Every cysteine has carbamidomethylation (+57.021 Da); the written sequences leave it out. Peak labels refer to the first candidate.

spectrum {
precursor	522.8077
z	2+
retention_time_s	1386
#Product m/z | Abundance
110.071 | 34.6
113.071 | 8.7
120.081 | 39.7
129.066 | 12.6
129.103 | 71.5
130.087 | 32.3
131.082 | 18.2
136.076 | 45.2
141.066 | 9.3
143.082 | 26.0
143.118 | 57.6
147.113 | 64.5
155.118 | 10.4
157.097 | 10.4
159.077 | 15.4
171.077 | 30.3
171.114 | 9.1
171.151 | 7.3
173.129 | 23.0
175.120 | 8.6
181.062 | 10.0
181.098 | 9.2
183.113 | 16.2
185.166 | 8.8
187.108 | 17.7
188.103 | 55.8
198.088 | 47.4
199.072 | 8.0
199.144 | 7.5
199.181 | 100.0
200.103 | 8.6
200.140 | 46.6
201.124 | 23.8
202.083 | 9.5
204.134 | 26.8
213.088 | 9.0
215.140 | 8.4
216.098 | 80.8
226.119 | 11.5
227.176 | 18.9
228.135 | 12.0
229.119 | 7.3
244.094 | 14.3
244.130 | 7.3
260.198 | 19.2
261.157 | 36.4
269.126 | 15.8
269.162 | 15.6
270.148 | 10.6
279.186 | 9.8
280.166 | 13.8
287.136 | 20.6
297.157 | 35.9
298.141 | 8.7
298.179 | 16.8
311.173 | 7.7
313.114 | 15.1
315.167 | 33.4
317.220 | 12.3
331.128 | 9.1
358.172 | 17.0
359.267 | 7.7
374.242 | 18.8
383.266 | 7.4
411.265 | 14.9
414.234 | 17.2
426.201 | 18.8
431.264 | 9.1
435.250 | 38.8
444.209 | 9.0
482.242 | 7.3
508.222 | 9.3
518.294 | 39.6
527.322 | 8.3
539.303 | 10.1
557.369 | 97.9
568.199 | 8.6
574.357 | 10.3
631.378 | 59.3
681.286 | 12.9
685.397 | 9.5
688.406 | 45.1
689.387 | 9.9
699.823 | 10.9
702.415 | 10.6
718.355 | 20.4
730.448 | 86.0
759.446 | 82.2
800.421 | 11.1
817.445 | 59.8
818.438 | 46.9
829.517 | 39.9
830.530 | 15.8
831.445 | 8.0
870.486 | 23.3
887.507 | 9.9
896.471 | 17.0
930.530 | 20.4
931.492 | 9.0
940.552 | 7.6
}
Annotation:
y1 +K	147.113
y2 +G	204.134
y3 +I	317.220
y4 +N	431.264
y5 +S	518.294
y6 +I	631.378
y7 +V	730.448
y8 +V	829.517
b2 +NT	216.098
b3 +V	315.167
b4 +V	414.234
b5 +I	527.322
y1-H2O	129.103
y1-NH3	130.087
y2-NH3	187.108
b2-H2O	198.088
b2-NH3	199.072
b3-H2O	297.157
b3-NH3	298.141
a2	188.103
Peptide matches: {"NTVVISNIGK": "99%"}
Molecular formula: C45H81N13O15; Matched intensity: 32%; Bonds covered: 8 of 9; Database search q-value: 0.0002; Measured neutral mass: 1043.601 Da; Order not shown by the fragments: N1-T2
Probable co-eluting peptide: ASQAMPTVIK (2+, m/z 523.29): b2 159.077, y2 260.198, b3 287.136, b4 358.172, y3 359.267, y5 557.369, y6 688.406, y7 759.446, y8 887.507

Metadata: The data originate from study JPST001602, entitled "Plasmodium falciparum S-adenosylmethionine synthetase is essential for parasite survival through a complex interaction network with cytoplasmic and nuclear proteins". Protease used: trypsin. The method of fragmentation was HCD.